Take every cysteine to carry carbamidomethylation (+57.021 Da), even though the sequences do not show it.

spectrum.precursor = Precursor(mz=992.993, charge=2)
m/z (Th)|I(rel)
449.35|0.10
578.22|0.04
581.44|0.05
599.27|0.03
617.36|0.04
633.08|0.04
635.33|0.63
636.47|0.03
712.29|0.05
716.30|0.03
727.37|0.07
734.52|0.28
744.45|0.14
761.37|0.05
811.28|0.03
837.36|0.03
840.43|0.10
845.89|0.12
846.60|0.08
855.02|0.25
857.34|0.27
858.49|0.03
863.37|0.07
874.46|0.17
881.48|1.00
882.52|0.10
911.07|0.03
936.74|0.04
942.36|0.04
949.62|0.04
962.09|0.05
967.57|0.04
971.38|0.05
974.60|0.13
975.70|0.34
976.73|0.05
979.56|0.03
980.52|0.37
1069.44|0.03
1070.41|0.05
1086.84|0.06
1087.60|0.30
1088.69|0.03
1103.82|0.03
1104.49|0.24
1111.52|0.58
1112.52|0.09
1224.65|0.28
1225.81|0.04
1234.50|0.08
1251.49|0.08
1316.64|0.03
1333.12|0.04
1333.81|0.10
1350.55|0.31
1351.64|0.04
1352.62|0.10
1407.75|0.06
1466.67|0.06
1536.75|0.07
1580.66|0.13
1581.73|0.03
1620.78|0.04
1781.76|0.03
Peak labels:
449.35,y5
578.22,y6 +E
635.33,y7 +G
734.52,y8 +V
881.48,y9 +F
980.52,y10 +V
1111.52,y11 +M
1224.65,y12 +I
1352.62,y13 +Q
1466.67,y14 +N
1580.66,y15 +N
855.02,y16 2+ +Q
936.74,y17 2+ +Y
761.37,b6
874.46,b7 +I
1104.49,b9 +MV
1251.49,b10 +F
1350.55,b11 +V
1407.75,b12 +G
1536.75,b13 +E
1781.76,b16 +TGS
617.36,y7-H2O
716.30,y8-H2O
863.37,y9-H2O
845.89,y16-H2O 2+
744.45,b6-NH3
857.34,b7-NH3
1087.60,b9-NH3
1234.50,b10-NH3
1333.81,b11-NH3
1620.78,b14-NH3
636.47,y7 13C
858.49,b7-NH3 13C
882.52,y9 13C
1088.69,b9-NH3 13C
1112.52,y11 13C
1225.81,y12 13C
1351.64,b11 13C
1581.73,y15 13C
Best hit: LYQNNQIMVFVGETGSGK (firm)
Modified residues: none
Calculated mass: 1983.9724 Da
Protein's organism: Saccharomyces cerevisiae
Neutral mass: 1983.971 Da
Order not fixed by the main ion series: T14-S16, G17-K18

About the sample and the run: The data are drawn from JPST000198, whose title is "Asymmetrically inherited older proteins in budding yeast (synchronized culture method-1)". Species sampled: Saccharomyces cerevisiae. Experimental condition: material: daughter cells; treatment: alpha-factor synchronization; time: one cell cycle after G1 release; fraction: fraction 11. Digestion of the proteins employed trypsin. Acquisition was done on LTQ Orbitrap. Fragment tolerance: 0.5 m/z.